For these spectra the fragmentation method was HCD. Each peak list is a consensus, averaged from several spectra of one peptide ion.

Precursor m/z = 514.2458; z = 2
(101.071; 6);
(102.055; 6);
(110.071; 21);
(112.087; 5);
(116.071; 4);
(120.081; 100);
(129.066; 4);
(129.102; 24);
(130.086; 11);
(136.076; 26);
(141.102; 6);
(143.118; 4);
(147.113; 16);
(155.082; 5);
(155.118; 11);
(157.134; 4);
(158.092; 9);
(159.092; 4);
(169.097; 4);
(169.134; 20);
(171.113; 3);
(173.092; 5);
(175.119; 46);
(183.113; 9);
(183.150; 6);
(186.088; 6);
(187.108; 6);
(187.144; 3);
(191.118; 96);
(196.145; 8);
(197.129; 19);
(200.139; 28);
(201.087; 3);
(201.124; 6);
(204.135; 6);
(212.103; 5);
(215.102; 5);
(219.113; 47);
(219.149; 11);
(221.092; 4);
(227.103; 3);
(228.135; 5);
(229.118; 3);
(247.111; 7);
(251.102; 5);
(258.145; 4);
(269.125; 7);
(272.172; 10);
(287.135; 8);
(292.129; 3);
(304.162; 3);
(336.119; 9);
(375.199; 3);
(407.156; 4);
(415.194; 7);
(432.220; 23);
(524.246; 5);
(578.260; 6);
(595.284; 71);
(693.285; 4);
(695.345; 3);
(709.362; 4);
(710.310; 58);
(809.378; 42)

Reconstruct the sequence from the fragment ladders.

A neutral mass of 1026.477 Da follows from the precursor at m/z 514.2458 with charge 2+.

The y ions, taken from the C-terminus, build up from water plus a proton (19.018):
y1 175.119: +156.101 = R
y2 304.162: +129.043 = E
y3 375.199: +71.037 = A
y4 432.220: +57.021 = G
y5 595.284: +163.064 = Y
y6 710.310: +115.026 = D
y7 809.378: +99.068 = V
Last y -> MH+ (whole peptide): 218.11 = a gap that may be A + F (this step gives no order)

Partial sequence: <218.11>VDYGAER.

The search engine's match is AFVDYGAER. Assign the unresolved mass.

AF accounts for the 218.11 gap (calc. 218.106).
The whole peptide comes to 1026.477 Da, against 1026.477 measured.

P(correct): 99%
Interpreted peaks:
ion	m/z
Imm-F	120.08
a2	191.12
y5	595.28
y6	710.31
b2	219.11
y1	175.12
y7	809.38
Imm-Y	136.08
y4	432.22
DYG internal	336.12
y1-NH3	158.09
y2-NH3	287.14
b4-H2O	415.19
Imm-E	102.06
b5-H2O	578.26
VD-CO internal	187.11
GA-CO internal	101.07
VD internal	215.10
AE-CO internal	173.09
Imm-R-NH3	112.09
DYGA internal	407.16
GA internal	129.07
y6-NH3	693.29
YG internal	221.09
AE internal	201.09
y3	375.20
y2	304.16
YGA internal	292.13